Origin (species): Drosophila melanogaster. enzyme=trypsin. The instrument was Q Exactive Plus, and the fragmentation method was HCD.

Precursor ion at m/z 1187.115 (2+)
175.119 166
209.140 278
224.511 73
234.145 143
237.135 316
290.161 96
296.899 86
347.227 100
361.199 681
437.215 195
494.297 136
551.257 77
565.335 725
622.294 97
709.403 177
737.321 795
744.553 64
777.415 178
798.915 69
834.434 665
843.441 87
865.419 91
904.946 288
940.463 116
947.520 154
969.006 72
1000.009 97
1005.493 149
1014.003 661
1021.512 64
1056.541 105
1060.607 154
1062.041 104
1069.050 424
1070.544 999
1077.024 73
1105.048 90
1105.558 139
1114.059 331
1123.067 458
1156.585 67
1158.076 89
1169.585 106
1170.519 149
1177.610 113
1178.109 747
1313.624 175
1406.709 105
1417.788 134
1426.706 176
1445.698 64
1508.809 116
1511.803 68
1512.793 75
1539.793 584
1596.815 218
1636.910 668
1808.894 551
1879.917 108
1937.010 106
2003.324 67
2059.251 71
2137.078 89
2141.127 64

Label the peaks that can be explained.
234.145 is y(2) +SK, 347.227 is y(3) +I, 494.297 is y(4) +F, 565.335 is y(5) +A, 777.415 is y(7) +PD, 834.434 is y(8) +G, 947.520 is y(9) +I, 1060.607 is y(10) +L, 1508.809 is y(13) +RYE, 1636.910 is y(14) +K, 1937.010 is y(17) +NAD, 969.006 is y(17)++, 2137.078 is y(19) +AE, 1069.050 is y(19)++, 237.135 is b(2) +HV, 437.215 is b(4) +AE, 551.257 is b(5) +N, 622.294 is b(6) +A, 737.321 is b(7) +D, 865.419 is b(8) +K, 1021.512 is b(9) +R, 1313.624 is b(11) +YE, 1426.706 is b(12) +L, 1539.793 is b(13) +I, 1596.815 is b(14) +G, 798.915 is b(14)++, 1808.894 is b(16) +PD, 904.946 is b(16)++, 1879.917 is b(17) +A, 940.463 is b(17)++, 1014.003 is b(18)++ +F, 1070.544 is b(19)++ +I, 1114.059 is b(20)++ +S, 290.161 is b(3)-H2O, 1005.493 is b(18)-NH3++, 1062.041 is b(19)-NH3++, 1105.048 is b(20)-H2O++, 1105.558 is b(20)-NH3++, 209.140 is a(2), 1511.803 is a(13), 1178.109 is p-H2O++

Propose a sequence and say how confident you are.
HVAENADKRYELIGPDAFISK
Chance of being right: 0.99

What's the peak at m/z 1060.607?
At m/z 1060.607 the ion is y(10), which denotes the last 10 residues (LIGPDAFISK), charge 1+.

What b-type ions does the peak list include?
b2, b4, b5, b6, b7, b8, b9, b11, b12, b13, b14, b16, b17, b18, b19 and b20.